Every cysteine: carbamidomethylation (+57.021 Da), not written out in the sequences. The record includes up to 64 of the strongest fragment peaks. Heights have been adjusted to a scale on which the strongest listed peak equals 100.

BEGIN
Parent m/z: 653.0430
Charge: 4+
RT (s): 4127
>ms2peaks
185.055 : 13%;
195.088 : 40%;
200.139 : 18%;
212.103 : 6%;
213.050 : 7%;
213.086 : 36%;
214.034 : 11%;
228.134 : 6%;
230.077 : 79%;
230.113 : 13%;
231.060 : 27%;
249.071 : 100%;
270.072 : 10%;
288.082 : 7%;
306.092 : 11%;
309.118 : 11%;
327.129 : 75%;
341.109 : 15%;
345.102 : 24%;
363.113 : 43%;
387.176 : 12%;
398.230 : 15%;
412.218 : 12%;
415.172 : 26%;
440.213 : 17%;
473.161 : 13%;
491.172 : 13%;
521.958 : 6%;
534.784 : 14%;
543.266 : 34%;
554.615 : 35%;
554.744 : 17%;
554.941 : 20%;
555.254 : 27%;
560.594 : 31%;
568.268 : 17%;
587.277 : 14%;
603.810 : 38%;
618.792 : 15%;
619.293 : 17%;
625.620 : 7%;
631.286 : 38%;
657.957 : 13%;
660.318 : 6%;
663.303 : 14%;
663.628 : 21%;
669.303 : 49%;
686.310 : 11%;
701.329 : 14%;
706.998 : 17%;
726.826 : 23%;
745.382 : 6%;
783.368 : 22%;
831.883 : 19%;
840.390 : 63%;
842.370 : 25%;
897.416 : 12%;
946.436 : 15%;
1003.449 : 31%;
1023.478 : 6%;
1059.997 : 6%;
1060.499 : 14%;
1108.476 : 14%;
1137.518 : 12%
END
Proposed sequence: HGGYKPSDEHKTDLNPDNLQGGDD (confident, 99%)
Formula: C108H161N33O43; Calculated mass: 2608.1426 Da; Bonds covered: 15 of 23; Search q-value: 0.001; Organism: Macaca mulatta; Measured neutral mass: 2608.143 Da; Order not shown by the fragments: H1-G2, G3-Y4, P6-D8, E9-H10, T12-D13, P16-D17
Identified fragments: 195.088 (b2), 200.139 (int LN-CO), 212.103 (int NP), 213.086 (int PD), 228.134 (int LN), 230.077 (int DN), 231.060 (y2-H2O), 249.071 (y2), 288.082 (y3-H2O), 306.092 (y3), 327.129 (int NPD), 345.102 (y4-H2O), 363.113 (y4), 387.176 (a4), 415.172 (b4), 440.213 (int DLNP), 473.161 (y5-H2O), 491.172 (y5), 543.266 (b5), 554.744 (b10++), 560.594 (b15+++), 568.268 (int PDNLQ), 618.792 (b11++), 619.293 (b11++ isotope), 631.286 (b17+++), 706.998 (b19+++), 726.826 (b13++), 783.368 (b14++), 831.883 (b15-NH3++), 840.390 (b15++), 842.370 (b8), 946.436 (b17++), 1003.449 (b18++), 1059.997 (b19++), 1060.499 (b19++ isotope), 1108.476 (b10)

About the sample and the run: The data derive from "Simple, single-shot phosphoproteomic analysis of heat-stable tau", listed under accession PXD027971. The study covers Macaca mulatta and Rattus norvegicus. The sample: material: dorsolateral prefrontal cortex; time: 7 years of age; age group: young; extract: heat-stable fraction, TiO2 phosphopeptide enrichment. Digestion enzyme: trypsin. The data come from Q Exactive.